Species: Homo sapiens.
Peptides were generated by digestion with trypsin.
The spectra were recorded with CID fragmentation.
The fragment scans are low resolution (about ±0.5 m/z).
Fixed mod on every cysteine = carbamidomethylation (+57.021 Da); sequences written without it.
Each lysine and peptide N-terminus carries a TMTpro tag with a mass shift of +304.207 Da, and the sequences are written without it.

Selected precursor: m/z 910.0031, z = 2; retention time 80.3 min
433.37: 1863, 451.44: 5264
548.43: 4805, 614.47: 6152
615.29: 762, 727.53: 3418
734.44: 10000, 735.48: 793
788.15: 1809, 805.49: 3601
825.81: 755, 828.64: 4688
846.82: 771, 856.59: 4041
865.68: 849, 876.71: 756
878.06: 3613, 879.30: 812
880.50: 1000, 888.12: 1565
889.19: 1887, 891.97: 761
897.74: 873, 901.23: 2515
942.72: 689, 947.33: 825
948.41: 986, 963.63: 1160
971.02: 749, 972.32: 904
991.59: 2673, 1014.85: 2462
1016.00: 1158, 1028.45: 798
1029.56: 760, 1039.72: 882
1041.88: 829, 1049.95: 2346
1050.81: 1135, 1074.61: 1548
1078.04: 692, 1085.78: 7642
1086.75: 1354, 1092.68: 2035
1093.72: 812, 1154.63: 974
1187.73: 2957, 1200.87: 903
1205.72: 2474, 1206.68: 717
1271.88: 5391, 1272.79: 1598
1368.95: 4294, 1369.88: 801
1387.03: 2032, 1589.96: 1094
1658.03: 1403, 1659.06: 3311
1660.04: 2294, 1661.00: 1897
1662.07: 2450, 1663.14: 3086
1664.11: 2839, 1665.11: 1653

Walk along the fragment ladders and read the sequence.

Precursor m/z 910.0031, charge 2+, neutral mass 1817.992 Da.

In the y series, reading runs from the C-terminus and begins at water plus a proton (19.018):
y1 451.44: +432.42 = K(+304.21)
y2 614.47: +163.03 = Y
y3 727.53: +113.06 = L/I
y4 828.64: +101.11 = T
y5 1014.85: +186.21 = W
y6 1085.78: +70.93 = A
y7 1200.87: +115.09 = D
y8 1271.88: +71.01 = A
Subtracting the last y ion from MH+: 547.12 = possibly D + Q, or E + N, or G + W, or R + S, after taking off the terminal +304.21 (order not shown)

b ions: N-terminus first, starting mass one proton (1.007):
b1 433.37: +432.36 = Q with the terminal +304.21
b2 548.43: +115.06 = D
b? 734.44: +186.01 = possibly W, or A + D, or E + G, or S + V (order not shown)
b? 805.49: +71.05 = A
b? 991.59: +186.10 = W
b? 1092.68: +101.09 = T
b? 1205.72: +113.04 = L/I
Mass difference, last b ion to MH+ minus H2O: 595.27 = possibly K(+304.21) + Y (order not shown)

The assignment is QDADAWTLYK, and calculation gives its mass as 1817.981 Da. Note that the steps do not separate L from I.

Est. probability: 0.99
Peak identities:
m/z 734.44: b4
m/z 1085.78: y6
m/z 614.47: y2
m/z 1271.88: y8
m/z 451.44: y1
m/z 548.43: b2
m/z 828.64: y4
m/z 805.49: b5
m/z 727.53: y3
m/z 1187.73: b8-H2O
m/z 991.59: b6
m/z 901.23: p-H2O++
m/z 1205.72: b8
m/z 1014.85: y5
m/z 1092.68: b7
m/z 433.37: b1
m/z 1272.79: y8 13C
m/z 1074.61: b7-H2O
m/z 1086.75: y6 13C
m/z 963.63: a6
m/z 1016.00: y5 13C
m/z 1200.87: y7
m/z 1093.72: b7 13C
m/z 735.48: b4 13C
m/z 615.29: y2 13C
m/z 1206.68: b8 13C